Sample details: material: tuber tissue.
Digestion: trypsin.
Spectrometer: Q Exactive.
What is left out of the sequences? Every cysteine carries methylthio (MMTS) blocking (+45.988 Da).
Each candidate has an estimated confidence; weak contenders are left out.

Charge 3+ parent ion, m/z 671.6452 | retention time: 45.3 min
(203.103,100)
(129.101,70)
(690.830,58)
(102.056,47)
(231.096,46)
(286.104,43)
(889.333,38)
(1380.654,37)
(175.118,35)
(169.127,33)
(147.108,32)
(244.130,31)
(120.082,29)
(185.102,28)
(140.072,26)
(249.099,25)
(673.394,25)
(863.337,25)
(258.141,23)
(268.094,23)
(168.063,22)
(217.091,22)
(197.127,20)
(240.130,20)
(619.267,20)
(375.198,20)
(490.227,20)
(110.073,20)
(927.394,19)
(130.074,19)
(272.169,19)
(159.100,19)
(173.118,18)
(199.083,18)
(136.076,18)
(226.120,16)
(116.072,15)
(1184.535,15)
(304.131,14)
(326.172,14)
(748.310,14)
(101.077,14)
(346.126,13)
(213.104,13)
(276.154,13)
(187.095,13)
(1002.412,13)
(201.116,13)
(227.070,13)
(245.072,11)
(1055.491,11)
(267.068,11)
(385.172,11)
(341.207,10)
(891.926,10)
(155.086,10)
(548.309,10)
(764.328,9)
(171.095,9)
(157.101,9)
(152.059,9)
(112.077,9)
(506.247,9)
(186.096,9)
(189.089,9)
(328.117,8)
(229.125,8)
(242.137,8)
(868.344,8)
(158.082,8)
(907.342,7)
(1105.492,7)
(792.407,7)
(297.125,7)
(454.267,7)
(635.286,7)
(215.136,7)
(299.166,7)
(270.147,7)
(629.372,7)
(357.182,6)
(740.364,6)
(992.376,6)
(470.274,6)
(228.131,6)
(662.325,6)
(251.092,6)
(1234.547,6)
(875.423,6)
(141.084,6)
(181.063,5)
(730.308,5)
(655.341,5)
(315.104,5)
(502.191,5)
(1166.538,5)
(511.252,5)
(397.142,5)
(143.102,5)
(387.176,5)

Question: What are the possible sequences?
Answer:
#1 TEDTSVPVEKYEETEEK [0.99]

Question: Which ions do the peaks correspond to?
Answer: 276.15 y2; 203.10 y3(2+); 506.25 y4; 635.29 y5; 764.33 y6; 927.39 y7; 1055.49 y8; 1184.54 y9; 1380.65 y11; 690.83 y11(2+); 740.36 y12(2+); 891.93 y15(2+); 231.10 b2; 346.13 b3; 129.10 y1-18; 258.14 y2-18; 1166.54 y9-18; 328.12 b3-18; 326.17 int. PVE; 454.27 int. PVEK; 102.06 E immonium; 136.08 Y immonium

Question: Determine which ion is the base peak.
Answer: You are looking at y3(2+) at m/z 203.103, which corresponds to the last 3 residues (EEK), charge 2+.